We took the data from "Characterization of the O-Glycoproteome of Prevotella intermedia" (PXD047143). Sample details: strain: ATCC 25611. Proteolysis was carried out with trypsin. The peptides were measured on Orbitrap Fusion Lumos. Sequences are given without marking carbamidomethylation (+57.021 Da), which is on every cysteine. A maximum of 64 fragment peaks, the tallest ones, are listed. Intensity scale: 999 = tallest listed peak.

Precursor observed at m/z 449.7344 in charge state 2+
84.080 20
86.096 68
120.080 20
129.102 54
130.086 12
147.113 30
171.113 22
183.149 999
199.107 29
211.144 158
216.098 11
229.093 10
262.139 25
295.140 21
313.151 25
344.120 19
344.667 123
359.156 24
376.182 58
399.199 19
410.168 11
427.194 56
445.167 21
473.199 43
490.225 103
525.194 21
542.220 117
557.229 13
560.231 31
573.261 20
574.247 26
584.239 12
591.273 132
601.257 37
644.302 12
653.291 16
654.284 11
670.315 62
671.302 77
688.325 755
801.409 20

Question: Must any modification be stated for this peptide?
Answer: Modifications to report: none.

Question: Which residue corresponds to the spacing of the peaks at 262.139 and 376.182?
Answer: Gap of 114.043 observed, consistent with residue mass 114.043 for asparagine (N).

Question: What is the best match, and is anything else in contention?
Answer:
  PIPTNNDK, confident

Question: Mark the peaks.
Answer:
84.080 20 imm. K-NH3
86.096 68 imm. L/I
120.080 20 ?
129.102 54 y1-H2O+
130.086 12 y1-NH3+
147.113 30 y1+
171.113 22 int PT-CO
183.149 999 a2+
199.107 29 int PT
211.144 158 b2+
216.098 11 int TN
229.093 10 int NN
262.139 25 y2+
295.140 21 int PTN-H2O
313.151 25 int PTN
344.120 19 int NND
344.667 123 y6++
359.156 24 y3-NH3+
376.182 58 y3+
399.199 19 ?
410.168 11 ?
427.194 56 int PTNN
445.167 21 int TNND
473.199 43 y4-NH3+
490.225 103 y4+
525.194 21 ?
542.220 117 int PTNND
557.229 13 ?
560.231 31 ?
573.261 20 y5-H2O+
574.247 26 y5-NH3+
584.239 12 ?
591.273 132 y5+
601.257 37 ?
644.302 12 ?
653.291 16 ?
654.284 11 ?
670.315 62 y6-H2O+
671.302 77 y6-NH3+
688.325 755 y6+
801.409 20 y7+